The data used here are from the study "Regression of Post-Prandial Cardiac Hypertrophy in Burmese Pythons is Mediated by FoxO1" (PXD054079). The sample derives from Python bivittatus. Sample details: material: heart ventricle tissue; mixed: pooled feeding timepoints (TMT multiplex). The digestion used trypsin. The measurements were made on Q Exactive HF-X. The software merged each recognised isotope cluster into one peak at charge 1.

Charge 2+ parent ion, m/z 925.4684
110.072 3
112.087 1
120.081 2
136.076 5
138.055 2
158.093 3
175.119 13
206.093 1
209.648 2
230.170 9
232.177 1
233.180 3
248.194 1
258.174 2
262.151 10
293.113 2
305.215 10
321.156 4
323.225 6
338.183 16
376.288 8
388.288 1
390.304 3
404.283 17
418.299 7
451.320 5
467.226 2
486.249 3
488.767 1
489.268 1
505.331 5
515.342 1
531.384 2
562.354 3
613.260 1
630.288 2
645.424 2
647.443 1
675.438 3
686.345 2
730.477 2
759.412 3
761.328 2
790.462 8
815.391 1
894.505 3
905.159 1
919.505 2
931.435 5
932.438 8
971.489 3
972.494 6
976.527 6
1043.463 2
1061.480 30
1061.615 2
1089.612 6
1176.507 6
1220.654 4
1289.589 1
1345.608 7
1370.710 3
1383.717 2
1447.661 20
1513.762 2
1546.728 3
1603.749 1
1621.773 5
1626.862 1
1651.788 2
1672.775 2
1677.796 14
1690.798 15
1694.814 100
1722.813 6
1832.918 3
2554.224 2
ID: [TMTpro]-VTGLDEGLMYEYR
Est. probability: 99%
Other possibilities: nothing close
Modified residues: a TMTpro tag on the N-terminus
Elemental formula: C76[13C]7H129N17[15N]2O26S
Mass error: -1.6 ppm
Matched intensity: 31%
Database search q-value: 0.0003
From protein: Titin (TTN, A0A9F5I8Y1)
Location: 24941-24953
Taxon: Python bivittatus
Residues whose order the peaks leave open: none
Peak annotations:
m/z 404.283: b1
m/z 338.183: y2
m/z 175.119: y1
m/z 305.215: intact tag
m/z 790.462: b5
m/z 376.288: a1
m/z 1345.608: y11
m/z 1089.612: b8
m/z 976.527: b7
m/z 931.435: y7
m/z 505.331: b2
m/z 136.076: imm(Y)
m/z 1220.654: b9
m/z 321.156: y2-NH3
m/z 562.354: b3
m/z 675.438: b4
m/z 158.093: y1-NH3
m/z 630.288: y4
m/z 919.505: b6
m/z 761.328: y5
m/z 1061.615: a8
m/z 1383.717: b10
m/z 467.226: y3
m/z 112.087: imm(R-NH3)
m/z 647.443: a4
m/z 613.260: y4-NH3